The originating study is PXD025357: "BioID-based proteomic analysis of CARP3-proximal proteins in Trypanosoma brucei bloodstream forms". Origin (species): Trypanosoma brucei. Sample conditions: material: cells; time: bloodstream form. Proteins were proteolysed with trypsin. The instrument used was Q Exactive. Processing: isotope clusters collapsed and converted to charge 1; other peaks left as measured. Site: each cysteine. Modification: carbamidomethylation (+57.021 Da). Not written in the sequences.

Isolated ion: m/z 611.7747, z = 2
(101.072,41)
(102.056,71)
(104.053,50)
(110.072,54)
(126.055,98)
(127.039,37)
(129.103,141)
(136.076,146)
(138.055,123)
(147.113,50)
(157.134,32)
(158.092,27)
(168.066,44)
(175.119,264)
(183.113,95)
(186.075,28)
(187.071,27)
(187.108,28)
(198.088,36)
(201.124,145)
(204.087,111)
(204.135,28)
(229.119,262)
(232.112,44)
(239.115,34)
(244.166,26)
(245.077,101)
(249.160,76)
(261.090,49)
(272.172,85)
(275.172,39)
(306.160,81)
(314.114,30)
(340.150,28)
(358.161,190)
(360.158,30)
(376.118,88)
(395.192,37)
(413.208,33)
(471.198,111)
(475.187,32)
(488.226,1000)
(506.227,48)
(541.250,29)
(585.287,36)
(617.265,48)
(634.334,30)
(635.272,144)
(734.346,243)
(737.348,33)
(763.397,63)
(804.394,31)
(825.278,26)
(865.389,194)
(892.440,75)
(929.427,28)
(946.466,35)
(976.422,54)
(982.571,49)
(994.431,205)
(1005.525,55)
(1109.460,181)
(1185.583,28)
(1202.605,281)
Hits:
  LDEMVEW[Oxidation]ER: 0.75
  something else: 0.25
Ions assigned:
(101.072,41) "?"
(102.056,71) "imm(E)"
(104.053,50) "imm(M)"
(110.072,54) "?"
(126.055,98) "?"
(127.039,37) "?"
(129.103,141) "?"
(136.076,146) "?"
(138.055,123) "?"
(147.113,50) "?"
(157.134,32) "?"
(158.092,27) "y1-NH3"
(168.066,44) "?"
(175.119,264) "y1"
(183.113,95) "?"
(186.075,28) "?"
(187.071,27) "?"
(187.108,28) "?"
(198.088,36) "?"
(201.124,145) "a2"
(204.087,111) "?"
(204.135,28) "?"
(229.119,262) "b2"
(232.112,44) "?"
(239.115,34) "?"
(244.166,26) "?"
(245.077,101) "int DE"
(249.160,76) "?"
(261.090,49) "int EM"
(272.172,85) "?"
(275.172,39) "?"
(306.160,81) "?"
(314.114,30) "?"
(340.150,28) "b3-H2O"
(358.161,190) "b3"
(360.158,30) "int EMV"
(376.118,88) "int DEM"
(395.192,37) "?"
(413.208,33) "?"
(471.198,111) "?"
(475.187,32) "int DEMV"
(488.226,1000) "y3-H2O"
(506.227,48) "?"
(541.250,29) "?"
(585.287,36) "?"
(617.265,48) "y4-H2O"
(634.334,30) "?"
(635.272,144) "?"
(734.346,243) "y5"
(737.348,33) "?"
(763.397,63) "?"
(804.394,31) "?"
(825.278,26) "?"
(865.389,194) "y6"
(892.440,75) "?"
(929.427,28) "?"
(946.466,35) "?"
(976.422,54) "y7-H2O"
(982.571,49) "?"
(994.431,205) "y7"
(1005.525,55) "?"
(1109.460,181) "y8"
(1185.583,28) "?"
(1202.605,281) "?"